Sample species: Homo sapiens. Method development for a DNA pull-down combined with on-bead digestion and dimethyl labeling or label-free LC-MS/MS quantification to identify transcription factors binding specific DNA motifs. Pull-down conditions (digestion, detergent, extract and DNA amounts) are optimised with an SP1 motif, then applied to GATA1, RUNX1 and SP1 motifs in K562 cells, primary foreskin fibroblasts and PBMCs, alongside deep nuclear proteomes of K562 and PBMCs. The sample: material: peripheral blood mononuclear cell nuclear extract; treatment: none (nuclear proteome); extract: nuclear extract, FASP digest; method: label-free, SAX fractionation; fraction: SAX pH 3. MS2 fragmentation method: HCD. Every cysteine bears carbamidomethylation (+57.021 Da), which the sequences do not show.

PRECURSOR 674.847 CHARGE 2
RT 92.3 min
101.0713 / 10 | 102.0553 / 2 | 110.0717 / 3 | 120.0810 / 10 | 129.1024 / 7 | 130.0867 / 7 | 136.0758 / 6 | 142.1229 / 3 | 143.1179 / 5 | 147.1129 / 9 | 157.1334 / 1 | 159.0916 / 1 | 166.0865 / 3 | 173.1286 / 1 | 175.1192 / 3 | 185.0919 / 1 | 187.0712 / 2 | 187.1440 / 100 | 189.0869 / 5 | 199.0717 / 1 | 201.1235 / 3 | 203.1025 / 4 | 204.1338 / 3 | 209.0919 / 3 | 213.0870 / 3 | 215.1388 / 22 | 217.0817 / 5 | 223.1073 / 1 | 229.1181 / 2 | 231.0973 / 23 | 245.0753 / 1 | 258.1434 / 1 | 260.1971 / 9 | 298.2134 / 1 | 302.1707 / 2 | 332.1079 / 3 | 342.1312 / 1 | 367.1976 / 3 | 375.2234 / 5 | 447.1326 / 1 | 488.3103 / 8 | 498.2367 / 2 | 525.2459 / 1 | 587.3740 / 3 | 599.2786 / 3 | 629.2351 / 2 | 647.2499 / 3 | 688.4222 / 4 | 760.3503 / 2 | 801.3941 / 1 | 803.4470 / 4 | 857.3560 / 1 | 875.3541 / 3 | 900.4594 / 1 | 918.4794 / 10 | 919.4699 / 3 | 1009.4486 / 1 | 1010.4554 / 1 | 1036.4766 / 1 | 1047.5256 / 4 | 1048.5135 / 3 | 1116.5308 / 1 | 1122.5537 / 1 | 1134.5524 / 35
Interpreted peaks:
ion	m/z
y1	147.11
y2	260.20
y3	375.22
y4	488.31
y5	587.37
y6	688.42
y7	803.45
y8	918.48
y9	1047.53
y10	1134.55
b2	215.14
b3	302.17
y1-H2O	129.10
y1-NH3	130.09
y8-H2O	900.46
y10-H2O	1116.53
a2	187.14
internal-LS-CO	173.13
internal-SE-CO	189.09
internal-SE-H2O	199.07
internal-LS	201.12
internal-SE	217.08
internal-LD	229.12
internal-ED	245.08
internal-SED	332.11
internal-SEDD	447.13
E immonium	102.06
Ranking:
* TLSEDDTVLDLK 99%
Mods: none; Elemental formula: C57H97N13O24; Matched intensity: 68%; Bond coverage: 10 of 11; Species: Homo sapiens; Residues whose order the peaks leave open: T1-L2